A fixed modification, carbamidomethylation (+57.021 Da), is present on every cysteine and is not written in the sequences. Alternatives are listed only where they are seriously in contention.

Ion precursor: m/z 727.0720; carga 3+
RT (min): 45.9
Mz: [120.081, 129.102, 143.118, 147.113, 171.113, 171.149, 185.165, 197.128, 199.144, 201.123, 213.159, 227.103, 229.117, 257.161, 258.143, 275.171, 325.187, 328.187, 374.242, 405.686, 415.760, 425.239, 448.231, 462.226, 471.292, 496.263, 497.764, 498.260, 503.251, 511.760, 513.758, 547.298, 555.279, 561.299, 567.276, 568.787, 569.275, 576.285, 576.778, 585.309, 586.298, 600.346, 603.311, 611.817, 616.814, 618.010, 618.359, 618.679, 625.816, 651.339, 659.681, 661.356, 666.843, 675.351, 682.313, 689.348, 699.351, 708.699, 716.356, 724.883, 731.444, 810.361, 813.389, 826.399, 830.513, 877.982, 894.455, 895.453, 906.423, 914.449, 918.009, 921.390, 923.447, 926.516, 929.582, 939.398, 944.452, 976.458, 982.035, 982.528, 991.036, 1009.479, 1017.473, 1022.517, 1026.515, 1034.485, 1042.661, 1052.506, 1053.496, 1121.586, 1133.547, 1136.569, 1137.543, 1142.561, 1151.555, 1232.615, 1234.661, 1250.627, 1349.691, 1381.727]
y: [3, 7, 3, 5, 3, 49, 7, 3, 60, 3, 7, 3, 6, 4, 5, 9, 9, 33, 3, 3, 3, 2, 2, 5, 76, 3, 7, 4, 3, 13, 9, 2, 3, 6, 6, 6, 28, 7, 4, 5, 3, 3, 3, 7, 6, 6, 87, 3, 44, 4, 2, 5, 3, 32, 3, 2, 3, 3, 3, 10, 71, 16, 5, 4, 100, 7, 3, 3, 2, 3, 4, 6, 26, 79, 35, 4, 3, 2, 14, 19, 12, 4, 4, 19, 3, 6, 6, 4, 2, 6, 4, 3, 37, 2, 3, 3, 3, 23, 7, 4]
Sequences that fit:
  VVEPPEKDDQLVVLFPVQK [99%]
Modifications: none; Precursor mass error: +0.3 ppm; Cleavages seen: 15 of 18; Neutral mass: 2178.194 Da; Order not fixed by the main ion series: P5-E6, K7-D8
Ion assignments: 120.081 is imm F, 129.102 is y(1)-H2O, 147.113 is y(1), 171.149 is a(2), 185.165 is LV-CO internal, 197.128 is PV internal, 199.144 is b(2), 201.123 is VE-CO internal, 213.159 is LV internal, 227.103 is EP internal, 229.117 is VE internal, 257.161 is y(2)-H2O, 258.143 is y(2)-NH3, 275.171 is y(2), 325.187 is PVQ internal, 328.187 is b(3), 374.242 is y(3), 415.760 is y(7)²⁺, 425.239 is b(4), 471.292 is y(4), 567.276 is PPEKD internal, 569.275 is b(10)²⁺, 616.814 is b(11)-H2O²⁺, 618.010 is y(16)³⁺, 618.359 is y(5), 625.816 is b(11)²⁺, 651.339 is b(6), 666.843 is b(12)-NH3²⁺, 675.351 is b(12)²⁺, 724.883 is b(13)²⁺, 731.444 is y(6), 830.513 is y(7), 877.982 is y(15)²⁺, 894.455 is b(8), 895.453 is b(8) isotope, 918.009 is y(16)-NH3²⁺, 926.516 is y(16)²⁺, 929.582 is y(8), 982.035 is y(17)-H2O²⁺, 982.528 is y(17)-NH3²⁺, 991.036 is y(17)²⁺, 1009.479 is b(9), 1042.661 is y(9), 1137.543 is b(10), 1232.615 is b(11)-H2O, 1250.627 is b(11), 1349.691 is b(12)

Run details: Conditions of this sample: run type: standard. Fragmentation was done with HCD. Material: synthetic peptides.